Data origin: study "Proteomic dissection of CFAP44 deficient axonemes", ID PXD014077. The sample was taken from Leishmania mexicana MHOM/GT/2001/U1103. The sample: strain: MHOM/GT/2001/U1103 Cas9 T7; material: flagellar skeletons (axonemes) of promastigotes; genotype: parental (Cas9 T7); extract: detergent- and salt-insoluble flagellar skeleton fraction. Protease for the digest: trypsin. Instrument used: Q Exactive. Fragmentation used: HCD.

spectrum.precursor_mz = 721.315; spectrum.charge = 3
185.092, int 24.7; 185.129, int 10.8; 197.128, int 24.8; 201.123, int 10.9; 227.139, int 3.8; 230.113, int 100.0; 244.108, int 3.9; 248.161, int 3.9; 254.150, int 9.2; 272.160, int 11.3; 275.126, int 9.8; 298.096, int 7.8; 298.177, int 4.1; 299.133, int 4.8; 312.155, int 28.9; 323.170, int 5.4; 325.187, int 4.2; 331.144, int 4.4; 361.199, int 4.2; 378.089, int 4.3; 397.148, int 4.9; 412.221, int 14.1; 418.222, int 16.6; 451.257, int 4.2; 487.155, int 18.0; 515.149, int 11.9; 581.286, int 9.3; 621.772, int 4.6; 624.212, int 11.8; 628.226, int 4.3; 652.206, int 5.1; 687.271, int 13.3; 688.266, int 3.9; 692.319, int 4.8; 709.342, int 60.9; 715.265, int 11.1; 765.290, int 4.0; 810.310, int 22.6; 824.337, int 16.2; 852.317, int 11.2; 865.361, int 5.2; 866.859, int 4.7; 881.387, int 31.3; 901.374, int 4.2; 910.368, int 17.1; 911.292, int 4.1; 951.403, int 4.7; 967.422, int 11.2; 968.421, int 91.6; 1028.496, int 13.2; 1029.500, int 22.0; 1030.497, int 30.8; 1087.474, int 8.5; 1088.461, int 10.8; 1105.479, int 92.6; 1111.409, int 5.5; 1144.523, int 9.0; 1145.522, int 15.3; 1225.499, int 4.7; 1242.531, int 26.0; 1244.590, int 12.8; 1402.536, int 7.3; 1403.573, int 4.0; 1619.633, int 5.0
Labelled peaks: {"y2": 361.199, "y3": 418.222, "y4": 581.286, "y5": 709.342, "y7": 881.387, "y8": 968.421, "y9": 1105.479, "y10": 1242.531, "y10^2": 621.772, "y13": 1619.633, "y13^2": 810.310, "y14^2": 866.859, "y15^2": 910.368, "b3": 230.113, "b17^2": 901.374, "y5-NH3": 692.319, "y8-NH3": 951.403, "y9-H2O": 1087.474, "y9-NH3": 1088.461, "y10-NH3": 1225.499, "b4-H2O": 325.187, "b5-H2O": 412.221, "AL internal": 185.129, "LS internal": 201.123, "GW internal": 244.108, "ALS-H2O internal": 254.150, "ALS internal": 272.160, "HH internal": 275.126, "C[Carbamidomethyl]H internal": 298.096, "LGC[Carbamidomethyl] internal": 331.144, "GC[Carbamidomethyl]C[Carbamidomethyl] internal": 378.089, "HSGD internal": 397.148, "GC[Carbamidomethyl]C[Carbamidomethyl]H internal": 515.149}
Assignment: SAALSLGC[Carbamidomethyl]C[Carbamidomethyl]HHSGDQYGWR (0.99)
Theoretical neutral mass: 2160.9218 Da | Cleavages seen: 12 of 18 | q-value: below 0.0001 | Protein's organism: Leishmania mexicana | Observed mass: 2160.923 Da | Order not shown by the fragments: S1-A3, G7-C9, G13-D14, W18-R19